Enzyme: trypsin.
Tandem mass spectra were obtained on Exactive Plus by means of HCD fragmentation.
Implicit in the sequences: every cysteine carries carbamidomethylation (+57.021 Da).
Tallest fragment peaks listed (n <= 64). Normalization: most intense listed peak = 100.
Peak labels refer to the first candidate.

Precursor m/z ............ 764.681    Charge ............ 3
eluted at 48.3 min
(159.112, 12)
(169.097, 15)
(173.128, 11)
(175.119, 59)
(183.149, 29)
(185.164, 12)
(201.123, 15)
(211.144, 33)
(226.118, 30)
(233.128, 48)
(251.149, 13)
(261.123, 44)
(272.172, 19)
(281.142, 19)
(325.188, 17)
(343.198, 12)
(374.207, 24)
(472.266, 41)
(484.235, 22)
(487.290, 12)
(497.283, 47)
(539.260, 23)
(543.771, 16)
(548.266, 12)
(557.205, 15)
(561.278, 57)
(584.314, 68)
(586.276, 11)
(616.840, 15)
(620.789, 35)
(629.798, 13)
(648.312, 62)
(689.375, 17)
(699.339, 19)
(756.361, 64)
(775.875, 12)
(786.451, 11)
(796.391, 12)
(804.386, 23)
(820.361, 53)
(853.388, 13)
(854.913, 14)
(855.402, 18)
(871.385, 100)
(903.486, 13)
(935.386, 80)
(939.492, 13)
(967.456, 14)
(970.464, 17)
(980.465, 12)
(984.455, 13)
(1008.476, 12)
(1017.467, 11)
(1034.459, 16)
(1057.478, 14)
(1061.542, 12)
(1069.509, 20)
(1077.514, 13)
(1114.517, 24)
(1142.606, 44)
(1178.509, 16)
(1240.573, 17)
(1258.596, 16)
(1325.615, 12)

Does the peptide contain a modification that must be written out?
Yes. Modification entry: oxidation on M21.

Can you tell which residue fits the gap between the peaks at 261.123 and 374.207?
Difference 113.084, in line with leucine or isoleucine (L/I) (residue mass 113.084).

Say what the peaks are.
169.10 internal-PA; 175.12 y1; 183.15 internal-PL-CO; 211.14 internal-PL; 233.13 a2; 261.12 b2; 281.14 y5++; 374.21 b3; 484.24 b9++; 487.29 b4; 497.28 y5-CH4SO; 561.28 y5; 584.31 b5-H2O; 586.28 b11++; 620.79 b12-H2O++; 629.80 b12++; 648.31 y6; 699.34 y7-CH4SO; 756.36 y8-CH4SO; 796.39 b7; 820.36 y8; 871.39 y9-CH4SO; 935.39 y9; 967.46 b9; 1034.46 y10; 1114.52 b10; 1178.51 y12; 1240.57 b12-H2O; 1258.60 b12

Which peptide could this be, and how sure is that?
YPLIDGHGNFGSVDGDSPAAM(ox)R (confident, 99%)

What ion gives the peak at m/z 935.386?
The peak at m/z 935.386 is assigned to y9, which represents the last 9 residues (DGDSPAAMR), charge 1+.